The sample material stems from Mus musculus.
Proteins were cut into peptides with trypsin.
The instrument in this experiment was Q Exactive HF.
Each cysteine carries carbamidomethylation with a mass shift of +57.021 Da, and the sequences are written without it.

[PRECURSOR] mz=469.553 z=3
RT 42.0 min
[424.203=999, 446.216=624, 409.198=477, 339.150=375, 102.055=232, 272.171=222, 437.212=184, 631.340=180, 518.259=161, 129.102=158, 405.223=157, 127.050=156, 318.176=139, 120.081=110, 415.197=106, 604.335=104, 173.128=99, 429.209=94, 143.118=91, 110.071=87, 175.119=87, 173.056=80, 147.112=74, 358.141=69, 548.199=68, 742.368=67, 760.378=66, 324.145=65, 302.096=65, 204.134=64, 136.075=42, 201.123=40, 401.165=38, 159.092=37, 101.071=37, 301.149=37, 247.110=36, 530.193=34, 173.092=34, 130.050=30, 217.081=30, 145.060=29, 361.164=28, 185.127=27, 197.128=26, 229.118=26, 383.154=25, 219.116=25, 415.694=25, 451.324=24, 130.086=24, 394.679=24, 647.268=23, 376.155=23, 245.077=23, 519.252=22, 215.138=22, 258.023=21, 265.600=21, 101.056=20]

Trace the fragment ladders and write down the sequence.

Given a precursor m/z of 469.553 and a charge of 3+, the neutral mass equals 1405.637 Da.

In the y series, reading runs from the C-terminus and begins at water plus a proton (19.018):
y1 147.112: +128.094 = K
y2 204.134: +57.022 = G
y3 318.176: +114.042 = N
y5 518.259: +200.083 = a gap that may be A + E (this step gives no order)
y6 631.340: +113.081 = L/I
y7 760.378: +129.038 = E
How far from the last y ion to MH+? 646.27 = a gap of unknown composition

The b ions, taken from the N-terminus, build up from a proton (1.007):
b2 173.056: +172.049 = a gap that may be D + G (this step gives no order)
b3 302.096: +129.040 = E
b4 401.165: +99.069 = V
b5 548.199: +147.034 = M(+15.99)
b6 647.268: +99.069 = V

Sequence with mass gaps: <gap 172.049>EVM(ox)VEL<gap 200.083>NGK. L is written for L/I.

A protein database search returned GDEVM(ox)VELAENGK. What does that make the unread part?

Gap 172.049 -> GD (172.048)
Gap 200.083 -> AE (200.080)
Peptide mass: 1405.640 Da (calculated).

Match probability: 99%
Peak labels:
102.06	Imm-E
129.10	y1-H2O
130.09	y1-NH3
145.06	a2
147.11	y1
173.06	b2
204.13	y2
301.15	y3-NH3
302.10	b3
318.18	y3
358.14	int. EVM(ox)-H2O
376.16	int. EVM(ox)
383.15	b4-H2O
401.17	b4
429.21	y4-H2O
518.26	y5
530.19	b5-H2O
548.20	b5
631.34	y6
647.27	b6
742.37	y7-H2O
760.38	y7